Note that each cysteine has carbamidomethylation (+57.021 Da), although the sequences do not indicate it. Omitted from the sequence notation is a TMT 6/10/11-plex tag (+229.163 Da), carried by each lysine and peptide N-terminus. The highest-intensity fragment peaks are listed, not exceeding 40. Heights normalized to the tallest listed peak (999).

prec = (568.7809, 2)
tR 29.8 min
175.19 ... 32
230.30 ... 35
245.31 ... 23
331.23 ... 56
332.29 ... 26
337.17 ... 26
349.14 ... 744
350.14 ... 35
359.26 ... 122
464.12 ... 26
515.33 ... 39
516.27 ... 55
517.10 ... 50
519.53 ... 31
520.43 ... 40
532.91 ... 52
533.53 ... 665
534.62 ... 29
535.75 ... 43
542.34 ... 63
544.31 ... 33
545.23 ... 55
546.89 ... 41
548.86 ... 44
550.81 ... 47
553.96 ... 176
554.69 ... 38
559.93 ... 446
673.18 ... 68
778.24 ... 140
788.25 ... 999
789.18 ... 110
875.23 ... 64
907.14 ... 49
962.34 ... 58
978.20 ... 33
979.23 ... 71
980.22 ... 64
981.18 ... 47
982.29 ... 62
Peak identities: 349.14 -> y3; 350.14 -> y3 13C; 359.26 -> b1; 464.12 -> y4; 545.23 -> b2; 559.93 -> parent-18^2+; 673.18 -> b3; 778.24 -> y6; 788.25 -> b4; 789.18 -> b4 13C; 875.23 -> b5; 962.34 -> b6
Best candidate: EWQDSSR (very strong)
Modifications: only the fixed ones; Molecular formula: C45[13C]4H74N13[15N]O17; Intensity explained: 59%; Cleavages seen: 6 of 6; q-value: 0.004; From protein: Golgb1 protein (Golgb1, B2RWW2); Location: 2754-2760; Measured neutral mass: 1135.547 Da

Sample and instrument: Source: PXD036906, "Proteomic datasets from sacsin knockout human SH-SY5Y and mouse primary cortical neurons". The specimen is from Mus musculus. Protease: trypsin. The data were collected using CID fragmentation. MS2 resolution: low (0.5 m/z tolerance).